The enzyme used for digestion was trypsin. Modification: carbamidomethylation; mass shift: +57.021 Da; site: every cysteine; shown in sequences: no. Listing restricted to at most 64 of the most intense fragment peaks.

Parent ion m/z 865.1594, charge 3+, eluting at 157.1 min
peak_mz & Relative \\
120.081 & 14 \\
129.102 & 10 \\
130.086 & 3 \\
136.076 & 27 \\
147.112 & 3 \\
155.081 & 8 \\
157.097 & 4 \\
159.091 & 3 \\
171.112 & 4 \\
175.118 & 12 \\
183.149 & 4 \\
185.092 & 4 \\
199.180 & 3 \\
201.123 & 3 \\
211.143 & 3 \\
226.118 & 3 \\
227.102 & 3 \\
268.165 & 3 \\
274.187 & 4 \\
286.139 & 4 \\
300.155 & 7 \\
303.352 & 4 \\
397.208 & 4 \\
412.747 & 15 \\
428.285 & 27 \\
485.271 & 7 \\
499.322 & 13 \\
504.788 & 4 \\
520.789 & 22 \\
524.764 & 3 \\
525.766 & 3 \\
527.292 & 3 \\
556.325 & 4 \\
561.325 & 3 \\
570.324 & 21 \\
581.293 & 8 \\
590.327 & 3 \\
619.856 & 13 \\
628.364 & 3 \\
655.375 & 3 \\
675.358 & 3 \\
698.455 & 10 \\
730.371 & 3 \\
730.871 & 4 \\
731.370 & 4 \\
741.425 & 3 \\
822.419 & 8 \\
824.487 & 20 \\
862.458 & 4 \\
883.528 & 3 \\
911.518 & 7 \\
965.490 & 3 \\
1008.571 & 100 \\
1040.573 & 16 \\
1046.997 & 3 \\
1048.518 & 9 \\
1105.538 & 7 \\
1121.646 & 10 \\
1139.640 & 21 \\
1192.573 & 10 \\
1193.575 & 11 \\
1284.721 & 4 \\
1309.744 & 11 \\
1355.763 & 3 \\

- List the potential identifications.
  NKGVQTLLDAVVAYLPSPVEAPAIK
Confidence: very strong
Also possible: none found

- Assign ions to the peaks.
  129.102 is y1-H2O; 130.086 is y1-NH3; 136.076 is imm(Y); 147.112 is y1; 157.097 is internal GV; 171.112 is internal AV; 183.149 is internal LP-CO; 185.092 is internal PS; 211.143 is internal LP; 226.118 is b2-NH3; 286.139 is internal DAV; 300.155 is internal LDA; 397.208 is internal PVEA; 412.747 is y8++; 428.285 is y4; 485.271 is b9++; 499.322 is y5; 504.788 is y10++; 520.789 is b10++; 527.292 is b5; 570.324 is b11++; 581.293 is internal PSPVEA; 619.856 is b12++; 628.364 is y6; 655.375 is b13++; 741.425 is b7; 824.487 is y8; 911.518 is y9; 1008.571 is y10; 1040.573 is b10; 1121.646 is y11; 1139.640 is b11; 1284.721 is y12; 1309.744 is b13; 1355.763 is y13

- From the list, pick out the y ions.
  y1, y4, y5, y6, y8, y9, y10, y11, y12 and y13.

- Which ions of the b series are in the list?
  b5, b7, b9, b10, b11, b12 and b13.